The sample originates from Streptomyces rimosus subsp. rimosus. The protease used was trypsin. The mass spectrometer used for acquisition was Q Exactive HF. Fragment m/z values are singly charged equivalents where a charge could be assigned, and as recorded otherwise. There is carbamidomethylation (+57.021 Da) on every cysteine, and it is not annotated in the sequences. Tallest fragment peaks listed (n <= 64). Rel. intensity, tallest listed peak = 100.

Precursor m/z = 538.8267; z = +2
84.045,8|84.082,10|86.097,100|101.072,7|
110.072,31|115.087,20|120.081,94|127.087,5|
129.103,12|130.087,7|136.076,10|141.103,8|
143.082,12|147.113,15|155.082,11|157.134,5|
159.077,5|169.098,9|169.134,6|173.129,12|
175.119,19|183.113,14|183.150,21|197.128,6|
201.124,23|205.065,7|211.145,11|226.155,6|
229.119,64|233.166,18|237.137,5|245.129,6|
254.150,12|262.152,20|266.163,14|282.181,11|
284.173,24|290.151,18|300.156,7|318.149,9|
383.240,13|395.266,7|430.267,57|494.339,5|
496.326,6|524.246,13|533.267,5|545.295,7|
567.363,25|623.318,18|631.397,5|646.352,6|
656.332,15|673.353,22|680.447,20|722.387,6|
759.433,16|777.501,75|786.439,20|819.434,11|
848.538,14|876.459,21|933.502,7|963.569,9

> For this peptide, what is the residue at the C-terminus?
Lysine, written K.

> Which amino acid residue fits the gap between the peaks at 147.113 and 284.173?
Difference 137.060, in line with histidine (H) (residue mass 137.059).

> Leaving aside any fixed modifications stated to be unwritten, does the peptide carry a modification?
No, nothing to report.

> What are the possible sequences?
LDAPLAIVHK [confident, 99%]

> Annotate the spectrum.
y1	147.113
y2	284.173
y3	383.240
y4	496.326
y5	567.363
y6	680.447
y7	777.501
y8	848.538
y9	963.569
b2	229.119
b3	300.156
y1-H2O	129.103
y1-NH3	130.087
y2-H2O	266.163
a2	201.124
APL internal	282.181
PLAI internal	395.266
PLAIV internal	494.339
PLAIVH internal	631.397
immonium K-NH3	84.082
immonium L/I	86.097
immonium H	110.072